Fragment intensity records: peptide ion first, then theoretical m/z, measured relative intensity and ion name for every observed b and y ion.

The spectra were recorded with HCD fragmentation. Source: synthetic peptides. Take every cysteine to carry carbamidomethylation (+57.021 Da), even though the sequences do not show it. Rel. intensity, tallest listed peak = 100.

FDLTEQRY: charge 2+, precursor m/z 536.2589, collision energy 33
• 182.081  43 (y(1)+)
• 263.103  48 (b(2)+)
• 338.182  8 (y(2)+)
• 376.187  4 (b(3)+)
• 462.725  5 (y(7)++)
• 466.241  40 (y(3)+)
• 477.234  3 (b(4)+)
• 595.283  48 (y(4)+)
• 696.331  100 (y(5)+)
• 809.415  82 (y(6)+)
• 924.442  53 (y(7)+)

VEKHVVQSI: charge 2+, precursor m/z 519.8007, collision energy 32
• 110.071  5 (immonium H)
• 132.102  54 (y(1)+)
• 219.134  100 (y(2)+)
• 229.118  32 (b(2)+)
• 297.174  7 (b(5)++)
• 346.708  7 (b(6)++)
• 347.193  18 (y(3)+)
• 357.213  6 (b(3)+)
• 405.745  5 (y(7)++)
• 410.737  18 (b(7)++)
• 446.261  8 (y(4)+)
• 454.253  29 (b(8)++)
• 470.267  8 (y(8)++)
• 494.272  27 (b(4)+)
• 593.341  86 (b(5)+)
• 682.388  12 (y(6)+)
• 692.409  59 (b(6)+)
• 810.483  36 (y(7)+)
• 820.468  40 (b(7)+)
• 907.500  18 (b(8)+)
• 939.526  19 (y(8)+)

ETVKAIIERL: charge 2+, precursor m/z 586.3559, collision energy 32
• 231.098  14 (b(2)+)
• 288.203  7 (y(2)+)
• 330.166  2 (b(3)+)
• 417.246  9 (y(3)+)
• 421.777  21 (y(7)++)
• 458.261  2 (b(4)+)
• 471.311  6 (y(8)++)
• 520.809  18 (b(9)++)
• 521.835  6 (y(9)++)
• 529.298  7 (b(5)+)
• 530.330  33 (y(4)+)
• 642.382  3 (b(6)+)
• 643.414  43 (y(5)+)
• 714.451  100 (y(6)+)
• 842.546  47 (y(7)+)
• 941.614  13 (y(8)+)

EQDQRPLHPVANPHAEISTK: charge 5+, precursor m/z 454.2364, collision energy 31
• 147.113  36 (y(1)+)
• 248.160  18 (y(2)+)
• 258.108  2 (b(2)+)
• 335.193  26 (y(3)+)
• 373.135  2 (b(3)+)
• 393.211  19 (y(7)++)
• 421.895  100 (y(12)+++)
• 441.738  50 (y(8)++)
• 448.277  20 (y(4)+)
• 467.581  9 (y(13)+++)
• 498.759  13 (y(9)++)
• 502.749  3 (b(8)++)
• 505.276  5 (y(14)+++)
• 534.278  41 (y(10)++)
• 537.626  9 (y(15)+++)
• 564.285  2 (b(15)+++)
• 577.319  19 (y(5)+)
• 583.812  25 (y(11)++)
• 607.299  3 (b(16)+++)
• 632.338  68 (y(12)++)
• 636.328  4 (b(11)++)
• 648.356  66 (y(6)+)
• 700.868  2 (y(13)++)
• 785.415  10 (y(7)+)
• 810.406  4 (b(14)++)
• 867.432  4 (b(7)+)
• 882.468  25 (y(8)+)
• 996.511  5 (y(9)+)
• 1004.491  2 (b(8)+)
• 1067.548  8 (y(10)+)
• 1166.616  1 (y(11)+)

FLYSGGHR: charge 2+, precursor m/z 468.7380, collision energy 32
• 175.119  8 (y(1)+)
• 257.130  1 (y(5)++)
• 261.160  16 (b(2)+)
• 338.662  4 (y(6)++)
• 369.199  2 (y(3)+)
• 395.204  1 (y(7)++)
• 426.221  16 (y(4)+)
• 513.253  46 (y(5)+)
• 676.316  100 (y(6)+)
• 789.400  12 (y(7)+)

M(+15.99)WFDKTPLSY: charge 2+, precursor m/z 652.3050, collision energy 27
• 182.081  50 (y(1)+)
• 269.113  100 (y(2)+)
• 334.122  42 (b(2)+)
• 382.197  2 (y(3)+)
• 413.184  2 (b(6)++)
• 461.710  23 (b(7)++)
• 479.250  49 (y(4)+)
• 481.190  28 (b(3)+)
• 518.252  12 (b(8)++)
• 561.768  24 (b(9)++)
• 580.298  9 (y(5)+)
• 596.217  10 (b(4)+)
• 708.393  8 (y(6)+)
• 724.312  10 (b(5)+)
• 823.420  30 (y(7)+)
• 825.360  41 (b(6)+)
• 922.413  2 (b(7)+)
• 970.488  61 (y(8)+)
• 1035.497  53 (b(8)+)
• 1122.529  14 (b(9)+)
• 1156.567  8 (y(9)+)

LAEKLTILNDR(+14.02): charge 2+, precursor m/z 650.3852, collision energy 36
• 185.128  31 (b(2)+)
• 189.135  31 (y(1)+)
• 304.162  2 (y(2)+)
• 314.171  9 (b(3)+)
• 418.204  9 (y(3)+)
• 442.266  10 (b(4)+)
• 493.803  13 (y(8)++)
• 531.289  28 (y(4)+)
• 555.350  16 (b(5)+)
• 558.325  3 (y(9)++)
• 593.843  4 (y(10)++)
• 644.373  27 (y(5)+)
• 656.398  3 (b(6)+)
• 745.420  100 (y(6)+)
• 858.504  86 (y(7)+)
• 986.599  19 (y(8)+)
• 1115.642  10 (y(9)+)
• 1186.679  2 (y(10)+)

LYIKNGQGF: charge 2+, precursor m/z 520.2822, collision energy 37
• 166.086  100 (y(1)+)
• 223.108  36 (y(2)+)
• 277.155  61 (b(2)+)
• 351.166  6 (y(3)+)
• 522.231  8 (y(5)+)
• 650.326  70 (y(6)+)
• 763.410  64 (y(7)+)
• 926.473  15 (y(8)+)

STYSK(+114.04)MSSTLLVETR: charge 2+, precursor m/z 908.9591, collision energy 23
• 175.119  13 (y(1)+)
• 276.167  26 (y(2)+)
• 405.209  81 (y(3)+)
• 504.278  46 (y(4)+)
• 617.362  29 (y(5)+)
• 681.320  41 (b(5)+)
• 689.872  23 (y(11)++)
• 730.446  14 (y(6)+)
• 733.388  48 (y(12)++)
• 812.361  45 (b(6)+)
• 814.919  70 (y(13)++)
• 831.493  17 (y(7)+)
• 918.525  50 (y(8)+)
• 1005.557  78 (y(9)+)
• 1136.598  100 (y(10)+)
• 1200.557  20 (b(10)+)
• 1313.641  19 (b(11)+)
• 1378.736  21 (y(11)+)
• 1412.709  56 (b(12)+)

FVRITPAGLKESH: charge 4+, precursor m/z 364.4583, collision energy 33
• 156.077  100 (y(1)+)
• 202.126  10 (b(3)++)
• 243.109  65 (y(2)+)
• 247.144  6 (b(2)+)
• 250.627  10 (y(4)++)
• 258.668  1 (b(4)++)
• 280.152  7 (y(8)+++)
• 307.169  13 (y(5)++)
• 309.192  3 (b(5)++)
• 335.680  23 (y(6)++)
• 357.719  3 (b(6)++)
• 371.198  20 (y(7)++)
• 372.151  41 (y(3)+)
• 403.245  56 (b(3)+)
• 403.563  10 (y(11)+++)
• 419.725  41 (y(8)++)
• 436.586  38 (y(12)+++)
• 500.246  51 (y(4)+)
• 516.329  14 (b(4)+)
• 613.330  9 (y(5)+)
• 617.377  11 (b(5)+)
• 670.352  36 (y(6)+)
• 741.389  25 (y(7)+)
• 838.442  3 (y(8)+)
• 842.488  4 (b(8)+)

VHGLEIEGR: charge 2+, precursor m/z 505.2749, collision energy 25
• 232.140  9 (y(2)+)
• 237.135  64 (b(2)+)
• 294.156  8 (b(3)+)
• 361.183  2 (y(3)+)
• 407.240  4 (b(4)+)
• 455.741  100 (y(8)++)
• 474.267  6 (y(4)+)
• 536.283  3 (b(5)+)
• 603.310  9 (y(5)+)
• 649.367  1 (b(6)+)
• 716.394  7 (y(6)+)
• 773.415  95 (y(7)+)
• 778.409  3 (b(7)+)
• 910.474  1 (y(8)+)

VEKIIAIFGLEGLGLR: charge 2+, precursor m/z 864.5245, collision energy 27
• 175.119  7 (y(1)+)
• 229.118  9 (b(2)+)
• 288.203  1 (y(2)+)
• 345.224  8 (y(3)+)
• 357.213  29 (b(3)+)
• 470.297  72 (b(4)+)
• 515.330  15 (y(5)+)
• 583.381  31 (b(5)+)
• 644.373  13 (y(6)+)
• 654.419  30 (b(6)+)
• 750.469  31 (y(14)++)
• 757.457  9 (y(7)+)
• 767.503  30 (b(7)+)
• 814.478  62 (y(8)+)
• 814.990  3 (y(15)++)
• 914.571  16 (b(8)+)
• 961.547  92 (y(9)+)
• 971.592  4 (b(9)+)
• 1074.631  58 (y(10)+)
• 1084.677  4 (b(10)+)
• 1145.668  100 (y(11)+)
• 1213.719  4 (b(11)+)
• 1258.752  96 (y(12)+)
• 1270.741  2 (b(12)+)
• 1371.836  32 (y(13)+)
• 1383.825  3 (b(13)+)
• 1499.931  2 (y(14)+)